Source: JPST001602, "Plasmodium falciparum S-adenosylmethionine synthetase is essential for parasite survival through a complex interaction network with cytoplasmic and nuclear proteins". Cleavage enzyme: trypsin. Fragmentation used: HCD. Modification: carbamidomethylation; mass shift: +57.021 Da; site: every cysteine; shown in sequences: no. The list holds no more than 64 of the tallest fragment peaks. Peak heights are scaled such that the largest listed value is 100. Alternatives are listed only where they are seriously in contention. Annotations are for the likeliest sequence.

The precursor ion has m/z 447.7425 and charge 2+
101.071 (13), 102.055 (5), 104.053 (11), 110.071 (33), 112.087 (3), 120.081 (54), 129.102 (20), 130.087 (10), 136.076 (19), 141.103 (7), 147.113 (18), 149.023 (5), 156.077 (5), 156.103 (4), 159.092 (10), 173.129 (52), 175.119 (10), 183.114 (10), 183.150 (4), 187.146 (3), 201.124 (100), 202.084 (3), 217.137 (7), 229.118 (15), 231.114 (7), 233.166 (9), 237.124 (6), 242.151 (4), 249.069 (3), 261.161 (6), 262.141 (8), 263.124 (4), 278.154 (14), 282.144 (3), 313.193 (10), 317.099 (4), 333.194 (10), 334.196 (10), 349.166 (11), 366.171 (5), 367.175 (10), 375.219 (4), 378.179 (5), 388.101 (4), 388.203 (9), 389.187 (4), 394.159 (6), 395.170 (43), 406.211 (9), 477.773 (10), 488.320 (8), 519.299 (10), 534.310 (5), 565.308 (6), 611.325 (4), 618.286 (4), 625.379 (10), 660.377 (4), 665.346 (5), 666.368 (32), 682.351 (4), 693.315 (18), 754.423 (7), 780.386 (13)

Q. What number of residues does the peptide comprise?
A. 7 residues in total.

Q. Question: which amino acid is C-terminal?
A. K, lysine.

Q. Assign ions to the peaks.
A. {"y1 +K": 147.113, "y2 +M": 278.154, "y3 +Q": 406.211, "y4 +L": 519.299, "y5 +F": 666.368, "b2 +DI": 229.118, "y1-H2O": 129.102, "y1-NH3": 130.087, "y3-H2O": 388.203, "y3-NH3": 389.187, "a2": 201.124, "imm. Q": 101.071, "imm. M": 104.053, "imm. F": 120.081}

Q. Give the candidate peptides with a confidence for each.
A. DIFLQMK
Assignment confidence: high
Other possibilities: none in contention

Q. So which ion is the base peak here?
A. m/z 201.124 is identified as a2, representing the first 2 residues (DI), charge 1+, minus CO.

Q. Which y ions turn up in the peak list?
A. y1, y2, y3, y4 and y5.

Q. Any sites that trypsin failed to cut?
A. No site was missed.

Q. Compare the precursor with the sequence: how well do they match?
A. Theoretical m/z = 447.7413, thus error = +2.6 ppm.